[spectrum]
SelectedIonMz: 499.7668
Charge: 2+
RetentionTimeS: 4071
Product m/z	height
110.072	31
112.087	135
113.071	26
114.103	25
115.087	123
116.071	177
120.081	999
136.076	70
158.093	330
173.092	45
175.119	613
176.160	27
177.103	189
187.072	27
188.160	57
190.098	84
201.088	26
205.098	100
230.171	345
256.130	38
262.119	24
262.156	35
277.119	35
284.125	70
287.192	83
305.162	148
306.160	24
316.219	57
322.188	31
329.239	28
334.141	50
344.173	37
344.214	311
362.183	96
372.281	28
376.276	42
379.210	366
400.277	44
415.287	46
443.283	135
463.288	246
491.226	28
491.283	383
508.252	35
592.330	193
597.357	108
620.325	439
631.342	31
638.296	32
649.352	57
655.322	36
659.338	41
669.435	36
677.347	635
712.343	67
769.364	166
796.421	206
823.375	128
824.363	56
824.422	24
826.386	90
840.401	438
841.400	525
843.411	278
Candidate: (tmt)-GGFEGFR
Conf.: near certain, 99%
Other contenders: none found
Modified residues: a TMT 6/10/11-plex tag on the N-terminus; Chemical formula: C43[13C]4H68N11[15N]O12; Theoretical neutral mass: 997.5184 Da; Matched intensity: 67%; Measured neutral mass: 997.519 Da; Cleavage: one end was not made by the enzyme; Residues the ladder does not order: none
Matched peaks: Imm-R-17 (112.087), Imm-F (120.081), y1-17 (158.093), y1 (175.119), GF-28 internal (177.103), EG internal (187.072), GF internal (205.098), cleaved tag (230.171), FE internal (277.119), b1 (287.192), y2-17 (305.162), a2 (316.219), y2 (322.188), GFE internal (334.141), b2 (344.214), y3-17 (362.183), y3 (379.210), a3 (463.288), y4-17 (491.226), b3 (491.283), y4 (508.252), a4 (592.330), b4 (620.325), y5-17 (638.296), a5 (649.352), y5 (655.322), b5-18 (659.338), b5 (677.347), y6 (712.343), a6 (796.421), b6 (824.422)

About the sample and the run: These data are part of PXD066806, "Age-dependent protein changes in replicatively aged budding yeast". Biological source: Saccharomyces cerevisiae. The sample: strain: BY4743 (diploid); material: isolated nuclei. For digestion, trypsin was used. Measured on Q Exactive.